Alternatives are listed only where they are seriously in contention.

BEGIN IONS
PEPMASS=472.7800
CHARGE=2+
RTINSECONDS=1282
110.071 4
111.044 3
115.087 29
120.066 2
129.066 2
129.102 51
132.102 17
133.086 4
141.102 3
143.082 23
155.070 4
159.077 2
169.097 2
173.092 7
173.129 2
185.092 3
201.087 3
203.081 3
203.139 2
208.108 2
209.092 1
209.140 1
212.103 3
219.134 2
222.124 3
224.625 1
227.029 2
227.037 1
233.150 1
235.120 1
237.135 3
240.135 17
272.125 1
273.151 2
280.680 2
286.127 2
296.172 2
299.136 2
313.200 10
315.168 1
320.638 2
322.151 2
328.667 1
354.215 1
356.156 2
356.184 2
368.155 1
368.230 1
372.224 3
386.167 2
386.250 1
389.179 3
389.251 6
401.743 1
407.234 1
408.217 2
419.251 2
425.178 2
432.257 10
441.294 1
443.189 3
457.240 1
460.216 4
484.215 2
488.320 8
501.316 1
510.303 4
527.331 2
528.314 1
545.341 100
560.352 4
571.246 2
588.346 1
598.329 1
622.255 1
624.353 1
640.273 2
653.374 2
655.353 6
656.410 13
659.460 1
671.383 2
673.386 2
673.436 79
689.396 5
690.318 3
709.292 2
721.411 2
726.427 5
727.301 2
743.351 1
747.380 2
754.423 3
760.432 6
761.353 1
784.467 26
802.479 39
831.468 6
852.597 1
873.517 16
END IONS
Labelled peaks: y1 +L = 132.102, y2 +T = 233.150, y3 +R = 389.251, y4 +V = 488.320, y5 +G = 545.341, y6 +K = 673.436, y7 +E = 802.479, y7^2 = 401.743, y8 +A = 873.517, b2 +AA = 143.082, b3 +E = 272.125, b5 +KG = 457.240, b8^2 +VRT = 407.234, y3-17 = 372.224, y5-18 = 527.331, y5-17 = 528.314, y6-17 = 656.410, y7-18 = 784.467, a2 = 115.087, AE-28 internal = 173.092, AE internal = 201.087, GVR internal = 313.200, EKG internal = 315.168, KGVR internal = 441.294
Candidate sequences:
1) AAEKGVRTL (0.99)
PTMs: none | Monoisotopic mass: 943.5451 Da | Precursor error: +0.4 ppm | Intensity explained: 61% | Measured neutral mass: 943.545 Da | Order taken from the database: none

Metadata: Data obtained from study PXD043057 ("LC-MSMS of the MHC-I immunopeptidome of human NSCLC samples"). The sample was prepared from Homo sapiens. Sample details: material: lung tumor tissue; clinical group: non-small cell lung carcinoma; extract: MHC class I immunoprecipitation (W6/32), eluted peptides. A protease was not used on the sample before the peptides were measured. The spectra were recorded on orbitrap.